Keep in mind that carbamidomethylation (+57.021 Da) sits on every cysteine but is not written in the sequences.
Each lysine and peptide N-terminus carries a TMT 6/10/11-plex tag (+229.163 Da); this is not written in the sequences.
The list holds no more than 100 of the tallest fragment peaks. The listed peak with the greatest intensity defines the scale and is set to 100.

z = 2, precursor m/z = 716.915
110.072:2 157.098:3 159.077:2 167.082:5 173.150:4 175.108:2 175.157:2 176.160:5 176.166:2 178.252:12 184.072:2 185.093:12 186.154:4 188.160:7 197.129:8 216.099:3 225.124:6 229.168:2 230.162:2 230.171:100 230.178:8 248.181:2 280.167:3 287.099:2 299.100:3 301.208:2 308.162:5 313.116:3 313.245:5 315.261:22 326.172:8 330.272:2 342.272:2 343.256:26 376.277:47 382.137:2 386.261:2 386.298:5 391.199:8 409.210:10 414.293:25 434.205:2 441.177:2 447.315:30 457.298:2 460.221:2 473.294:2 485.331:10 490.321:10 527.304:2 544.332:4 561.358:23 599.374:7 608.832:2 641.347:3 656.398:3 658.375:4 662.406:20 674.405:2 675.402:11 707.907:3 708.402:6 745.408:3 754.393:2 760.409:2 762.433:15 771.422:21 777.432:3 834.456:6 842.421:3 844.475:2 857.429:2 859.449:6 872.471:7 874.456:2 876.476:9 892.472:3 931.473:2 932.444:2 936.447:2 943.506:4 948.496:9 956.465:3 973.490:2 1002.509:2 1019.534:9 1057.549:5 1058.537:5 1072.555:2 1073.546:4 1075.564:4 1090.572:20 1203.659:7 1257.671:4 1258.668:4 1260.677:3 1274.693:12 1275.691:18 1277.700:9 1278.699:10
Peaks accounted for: 376.277 [y1], 490.321 [y2], 561.358 [y3], 662.406 [y4], 777.432 [y5], 834.456 [y6], 948.496 [y7], 1019.534 [y8], 1090.572 [y9], 343.256 [b1], 414.293 [b2], 485.331 [b3], 599.374 [b4], 656.398 [b5], 771.422 [b6], 872.471 [b7], 943.506 [b8], 1057.549 [b9], 473.294 [y2-NH3], 544.332 [y3-NH3], 760.409 [y5-NH3], 931.473 [y7-NH3], 1002.509 [y8-NH3], 1072.555 [y9-H2O], 1073.546 [y9-NH3], 754.393 [b6-NH3], 315.261 [a1], 386.298 [a2], 844.475 [a7], 707.907 [prec-H2O²⁺], 708.402 [prec-NH3²⁺], 287.099 [int(NGD)], 230.171 [whole tag]
Sequence: IAANGDTANK
ID confidence: 0.99
Modified residues: only the fixed ones
Formula: C55[13C]8H107N15[15N]2O20
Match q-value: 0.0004
Protein match: Methylthioribose-1-phosphate isomerase (mtnA, B8FRM1)
Organism: Desulfitobacterium hafniense
Order not shown by the fragments: none

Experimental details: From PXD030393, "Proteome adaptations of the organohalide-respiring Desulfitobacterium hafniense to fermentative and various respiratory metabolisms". The sample was sourced from Desulfitobacterium hafniense DCB-2. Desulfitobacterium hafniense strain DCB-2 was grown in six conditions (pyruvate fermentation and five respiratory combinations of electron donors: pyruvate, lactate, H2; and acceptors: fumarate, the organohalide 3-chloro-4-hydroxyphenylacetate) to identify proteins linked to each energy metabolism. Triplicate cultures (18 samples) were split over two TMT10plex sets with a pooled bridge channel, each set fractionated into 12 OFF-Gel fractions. Conditions of this sample: strain: DCB-2; material: cells; extract: OFF-Gel peptide fraction; fraction: 04. Digestion protease: trypsin. Spectra were acquired by HCD fragmentation; the instrument was Orbitrap Fusion Lumos.